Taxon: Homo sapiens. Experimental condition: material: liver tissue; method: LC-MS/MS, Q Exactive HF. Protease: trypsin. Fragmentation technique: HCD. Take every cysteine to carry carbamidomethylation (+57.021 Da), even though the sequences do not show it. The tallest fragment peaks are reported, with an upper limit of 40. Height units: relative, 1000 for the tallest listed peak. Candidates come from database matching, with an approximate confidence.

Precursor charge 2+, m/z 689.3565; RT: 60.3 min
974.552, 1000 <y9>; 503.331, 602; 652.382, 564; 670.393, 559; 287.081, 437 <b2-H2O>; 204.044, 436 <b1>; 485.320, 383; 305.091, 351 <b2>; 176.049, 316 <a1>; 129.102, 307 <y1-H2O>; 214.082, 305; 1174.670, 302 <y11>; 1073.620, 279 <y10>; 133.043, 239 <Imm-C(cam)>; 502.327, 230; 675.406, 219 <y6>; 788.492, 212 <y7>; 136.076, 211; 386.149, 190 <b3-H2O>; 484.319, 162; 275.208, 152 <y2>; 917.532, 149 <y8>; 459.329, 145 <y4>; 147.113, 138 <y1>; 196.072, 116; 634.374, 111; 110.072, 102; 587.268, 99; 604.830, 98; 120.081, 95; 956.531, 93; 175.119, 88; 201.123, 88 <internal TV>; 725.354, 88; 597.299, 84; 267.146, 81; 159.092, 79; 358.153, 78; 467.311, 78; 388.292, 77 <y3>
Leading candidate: (+43.01)-CTVGEITDALKK
Certainty: 99%
Could also be: none
Modifications: carbamylation on the N-terminus
Molecular formula: C57H100N16O21S
Monoisotopic mass: 1376.6970 Da
Share of listed intensity explained: 54%
Protein: Methylmalonyl-CoA mutase, mitochondrial (MMUT, P22033)
Protein positions: 560-571
Taxon: Homo sapiens
Neutral mass: 1376.698 Da